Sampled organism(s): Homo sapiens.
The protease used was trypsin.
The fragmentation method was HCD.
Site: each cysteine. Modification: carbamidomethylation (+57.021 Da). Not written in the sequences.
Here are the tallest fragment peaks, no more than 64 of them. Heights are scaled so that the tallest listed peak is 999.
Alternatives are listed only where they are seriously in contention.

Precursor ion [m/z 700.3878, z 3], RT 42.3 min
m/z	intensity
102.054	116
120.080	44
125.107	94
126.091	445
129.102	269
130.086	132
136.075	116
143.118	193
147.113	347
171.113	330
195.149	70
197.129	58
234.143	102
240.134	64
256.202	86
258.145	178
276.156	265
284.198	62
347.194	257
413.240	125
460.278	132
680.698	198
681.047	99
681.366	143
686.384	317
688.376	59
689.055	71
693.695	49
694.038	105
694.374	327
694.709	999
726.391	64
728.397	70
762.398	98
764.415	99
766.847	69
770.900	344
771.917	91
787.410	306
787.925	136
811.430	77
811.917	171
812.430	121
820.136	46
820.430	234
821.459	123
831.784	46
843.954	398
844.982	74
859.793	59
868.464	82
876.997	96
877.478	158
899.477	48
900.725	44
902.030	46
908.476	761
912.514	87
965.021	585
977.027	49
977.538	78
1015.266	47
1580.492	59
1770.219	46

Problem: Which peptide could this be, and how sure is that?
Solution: [Acetyl]-KLELSDNRVSGGLEVLAEK
ID confidence: 90%

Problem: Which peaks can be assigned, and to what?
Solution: 102.05 = E immonium, 129.10 = y(1)-H2O, 130.09 = y(1)-NH3, 143.12 = a(1), 147.11 = y(1), 171.11 = b(1), 256.20 = a(2), 258.15 = y(2)-H2O, 276.16 = y(2), 284.20 = b(2), 347.19 = y(3), 413.24 = b(3), 460.28 = y(4), 686.38 = y(13)^2, 694.37 = precursor-H2O^3, 694.71 = precursor-NH3^3, 762.40 = b(14)-NH3^2, 770.90 = b(14)^2, 787.41 = y(15)^2, 811.43 = b(15)-H2O^2, 811.92 = b(15)-NH3^2, 820.43 = b(15)^2, 843.95 = y(16)^2, 868.46 = b(16)-NH3^2, 899.48 = y(17)-H2O^2, 908.48 = y(17)^2, 965.02 = y(18)^2, 977.03 = b(18)^2

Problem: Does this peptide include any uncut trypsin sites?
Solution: 2 skipped, after K1 and R8.

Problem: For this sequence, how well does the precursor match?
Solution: The calculated value is m/z 700.3829, and the resulting error is +6.9 ppm.

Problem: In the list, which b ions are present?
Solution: b1, b2, b3, b14, b15 and b18.